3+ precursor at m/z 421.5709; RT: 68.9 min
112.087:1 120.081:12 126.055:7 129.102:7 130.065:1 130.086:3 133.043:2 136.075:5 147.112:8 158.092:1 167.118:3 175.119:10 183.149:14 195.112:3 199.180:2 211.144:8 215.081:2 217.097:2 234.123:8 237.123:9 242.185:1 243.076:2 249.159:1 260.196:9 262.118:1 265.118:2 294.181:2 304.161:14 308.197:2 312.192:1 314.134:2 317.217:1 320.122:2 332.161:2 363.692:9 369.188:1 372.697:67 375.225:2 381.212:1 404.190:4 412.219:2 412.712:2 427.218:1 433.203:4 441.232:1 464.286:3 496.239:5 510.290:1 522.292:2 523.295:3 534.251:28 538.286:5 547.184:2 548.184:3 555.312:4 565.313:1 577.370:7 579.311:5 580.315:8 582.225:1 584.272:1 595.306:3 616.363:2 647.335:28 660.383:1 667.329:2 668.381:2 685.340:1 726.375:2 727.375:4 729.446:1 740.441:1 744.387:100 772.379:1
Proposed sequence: KLPTDLVDSFK, 90%
Modified residues: none
Bonds covered: 7 of 10
Precursor neutral mass: 1261.691 Da
Explained peaks: 120.08 is immonium F; 147.11 is y1; 129.10 is y1-H2O; 496.24 is y4; 538.29 is b5-NH3; 555.31 is b5; 595.31 is y5; 130.09 is y1-NH3; 294.18 is y2; 381.21 is y3; 242.19 is b2
Further peaks fit a co-eluting peptide: NFGFDLK (2+), giving 260.20 is y2; 262.12 is b2; 375.23 is y3; 522.29 is y4; 579.31 is y5; 726.38 is y6

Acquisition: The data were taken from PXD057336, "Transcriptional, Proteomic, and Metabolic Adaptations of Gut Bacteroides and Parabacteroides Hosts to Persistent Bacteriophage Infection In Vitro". Protease used: trypsin. MS/MS on Orbitrap Exploris 480, fragmentation by HCD.